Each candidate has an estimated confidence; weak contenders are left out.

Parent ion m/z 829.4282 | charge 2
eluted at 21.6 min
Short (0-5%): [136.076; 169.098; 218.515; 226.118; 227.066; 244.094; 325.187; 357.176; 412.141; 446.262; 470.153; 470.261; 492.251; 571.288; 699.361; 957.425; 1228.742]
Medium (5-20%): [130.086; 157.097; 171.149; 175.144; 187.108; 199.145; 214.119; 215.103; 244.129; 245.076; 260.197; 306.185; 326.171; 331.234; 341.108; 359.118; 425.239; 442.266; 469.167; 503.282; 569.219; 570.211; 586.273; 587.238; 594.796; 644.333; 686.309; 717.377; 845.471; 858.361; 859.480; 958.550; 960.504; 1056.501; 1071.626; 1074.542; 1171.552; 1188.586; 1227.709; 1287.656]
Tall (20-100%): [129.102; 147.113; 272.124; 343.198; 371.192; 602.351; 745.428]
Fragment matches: 129.10 is a2; 130.09 is y1-NH3; 147.11 is y1; 157.10 is b2; 171.15 is VV-CO internal; 187.11 is DV-CO internal; 199.15 is VV internal; 214.12 is VN internal; 215.10 is DV internal; 244.09 is GDA internal; 244.13 is a3; 260.20 is y2; 272.12 is b3; 331.23 is y3; 343.20 is a4; 357.18 is GDAL internal; 371.19 is b4; 442.27 is a5; 446.26 is y4; 470.26 is b5; 503.28 is y5; 594.80 is y11++; 602.35 is y6; 644.33 is y12++; 699.36 is y7-H2O; 717.38 is y7; 845.47 is y8; 960.50 is y9; 1056.50 is b10; 1074.54 is y10; 1171.55 is y11-NH3; 1188.59 is y11; 1287.66 is y12
Assignment: VGDVVNNDKDVGDALK, probability 0.90
Modified residues: none; Chemical formula: C69H116N20O27; Theoretical neutral mass: 1656.8319 Da; Share of listed intensity explained: 70%; Protein: Alpha-1,4 glucan phosphorylase (AA0117_g8473, A0A177DKS6); Residues: 676-691; Neutral mass: 1656.842 Da; Order not fixed by the main ion series: V1-G2

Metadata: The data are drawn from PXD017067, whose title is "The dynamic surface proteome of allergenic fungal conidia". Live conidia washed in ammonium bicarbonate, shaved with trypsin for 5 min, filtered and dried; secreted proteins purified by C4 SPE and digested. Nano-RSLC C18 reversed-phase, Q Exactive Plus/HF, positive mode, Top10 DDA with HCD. The sample: organism: Alternaria alternata; material: resting conidia. The digesting enzyme was trypsin.